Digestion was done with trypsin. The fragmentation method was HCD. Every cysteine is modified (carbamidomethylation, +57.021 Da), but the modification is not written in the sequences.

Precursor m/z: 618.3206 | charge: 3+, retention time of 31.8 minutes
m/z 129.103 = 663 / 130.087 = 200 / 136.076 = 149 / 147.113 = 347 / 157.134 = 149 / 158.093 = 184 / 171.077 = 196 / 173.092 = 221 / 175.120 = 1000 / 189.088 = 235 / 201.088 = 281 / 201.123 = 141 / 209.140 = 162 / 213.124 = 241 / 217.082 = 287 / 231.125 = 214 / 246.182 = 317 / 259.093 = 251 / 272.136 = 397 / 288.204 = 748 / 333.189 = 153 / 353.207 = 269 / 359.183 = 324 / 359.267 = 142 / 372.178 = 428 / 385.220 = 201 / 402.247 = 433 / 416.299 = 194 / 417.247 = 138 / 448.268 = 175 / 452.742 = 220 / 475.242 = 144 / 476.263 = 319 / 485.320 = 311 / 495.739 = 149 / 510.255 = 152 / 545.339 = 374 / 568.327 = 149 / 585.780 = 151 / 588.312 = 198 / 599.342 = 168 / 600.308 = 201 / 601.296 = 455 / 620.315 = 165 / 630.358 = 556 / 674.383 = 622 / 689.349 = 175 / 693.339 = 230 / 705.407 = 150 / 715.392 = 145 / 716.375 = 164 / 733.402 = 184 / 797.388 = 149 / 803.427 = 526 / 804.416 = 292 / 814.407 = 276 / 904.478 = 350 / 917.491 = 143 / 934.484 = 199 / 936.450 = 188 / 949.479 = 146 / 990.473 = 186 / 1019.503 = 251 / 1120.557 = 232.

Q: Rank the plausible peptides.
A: (pyro)-QKHVSGITDTEEERIK (prob. 0.99)

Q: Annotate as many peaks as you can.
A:
m/z 129.103: y1-H2O
m/z 130.087: y1-NH3
m/z 147.113: y1
m/z 359.183: b3-H2O
m/z 416.299: y3
m/z 448.268: a4
m/z 452.742: y7++
m/z 475.242: b9++
m/z 476.263: b4
m/z 510.255: y8++
m/z 545.339: y4
m/z 620.315: b6
m/z 674.383: y5
m/z 689.349: y12++
m/z 705.407: a7
m/z 715.392: b7-H2O
m/z 716.375: b7-NH3
m/z 733.402: b7
m/z 797.388: b14++
m/z 803.427: y6
m/z 904.478: y7
m/z 949.479: b9
m/z 1019.503: y8
m/z 1120.557: y9

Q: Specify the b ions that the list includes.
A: b4, b6, b7, b9 and b14.

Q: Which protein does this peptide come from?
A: Myomesin-1 (MYOM1, P52179), residues 145 to 160.

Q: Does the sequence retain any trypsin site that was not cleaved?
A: Missed after K2 and R14; count 2.